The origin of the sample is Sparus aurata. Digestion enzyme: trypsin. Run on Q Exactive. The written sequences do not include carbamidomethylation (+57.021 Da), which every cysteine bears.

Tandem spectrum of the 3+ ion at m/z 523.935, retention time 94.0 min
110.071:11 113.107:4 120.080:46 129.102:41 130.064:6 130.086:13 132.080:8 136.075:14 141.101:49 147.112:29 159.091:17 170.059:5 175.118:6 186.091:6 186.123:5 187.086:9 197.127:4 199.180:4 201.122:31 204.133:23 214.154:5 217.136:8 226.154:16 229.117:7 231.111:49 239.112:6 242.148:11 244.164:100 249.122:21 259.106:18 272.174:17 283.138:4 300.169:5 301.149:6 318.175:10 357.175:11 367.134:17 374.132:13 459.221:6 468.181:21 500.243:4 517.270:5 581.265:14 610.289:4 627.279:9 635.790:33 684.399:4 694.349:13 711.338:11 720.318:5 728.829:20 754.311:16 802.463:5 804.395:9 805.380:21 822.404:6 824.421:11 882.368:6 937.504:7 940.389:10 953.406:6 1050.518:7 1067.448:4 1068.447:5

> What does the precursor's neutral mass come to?
Result 1568.783 Da; calc: (m/z − 1.00728) × 3.

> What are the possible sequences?
1) EFDIQLLTHNDPK (99%)

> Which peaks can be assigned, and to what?
147.112 y1 +K
244.164 y2 +P
610.289 y5 +HND
711.338 y6 +T
824.421 y7 +L
937.504 y8 +L
129.102 y1-H2O
130.086 y1-NH3
226.154 y2-H2O
259.106 b2-H2O
374.132 b3-H2O
249.122 a2
357.175 int DIQ
367.134 int HND
468.181 int THND
110.071 immonium H
120.080 immonium F

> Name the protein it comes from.
Glutamate--cysteine ligase regulatory subunit (gclm, A0A671VHV3), residues 208 to 220.

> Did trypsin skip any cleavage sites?
Count: 0.

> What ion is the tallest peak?
The m/z 244.164 peak is y2, meaning the last 2 residues (PK), charge 1+.